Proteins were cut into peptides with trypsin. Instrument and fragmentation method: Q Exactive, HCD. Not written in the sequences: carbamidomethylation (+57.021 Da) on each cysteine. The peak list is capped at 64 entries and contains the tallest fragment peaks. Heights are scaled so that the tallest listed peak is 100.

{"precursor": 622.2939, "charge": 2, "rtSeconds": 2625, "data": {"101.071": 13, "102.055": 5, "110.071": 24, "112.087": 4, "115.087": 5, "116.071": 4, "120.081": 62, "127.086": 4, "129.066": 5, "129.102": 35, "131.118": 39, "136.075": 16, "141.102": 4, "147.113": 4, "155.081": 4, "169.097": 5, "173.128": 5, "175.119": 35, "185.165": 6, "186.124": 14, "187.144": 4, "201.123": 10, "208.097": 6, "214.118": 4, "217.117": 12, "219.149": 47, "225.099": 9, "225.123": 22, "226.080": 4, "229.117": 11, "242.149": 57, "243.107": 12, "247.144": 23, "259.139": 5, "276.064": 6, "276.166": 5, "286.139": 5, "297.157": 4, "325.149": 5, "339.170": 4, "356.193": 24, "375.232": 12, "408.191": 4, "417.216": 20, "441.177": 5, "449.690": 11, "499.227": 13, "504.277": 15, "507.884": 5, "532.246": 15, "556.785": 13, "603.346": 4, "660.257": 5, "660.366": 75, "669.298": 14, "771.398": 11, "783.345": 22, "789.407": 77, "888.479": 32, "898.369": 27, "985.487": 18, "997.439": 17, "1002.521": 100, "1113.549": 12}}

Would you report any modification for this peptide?
No modifications to list.

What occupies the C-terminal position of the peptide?
Arginine (R)

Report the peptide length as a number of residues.
10 residues.

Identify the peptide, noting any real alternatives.
VFVDNHDNQR, secure, 99%

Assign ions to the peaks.
101.071	immonium Q
110.071	immonium H
112.087	immonium R-17
120.081	immonium F
175.119	y1
219.149	a2
247.144	b2
417.216	y3
441.177	y7-17^2
449.690	y7^2
499.227	y8^2
532.246	y4
669.298	y5
783.345	y6
898.369	y7
997.439	y8

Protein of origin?
Pancreatic alpha-amylase (AMY2A, P04746, Homo sapiens), residues 309 to 318 (shared; other genes: 2).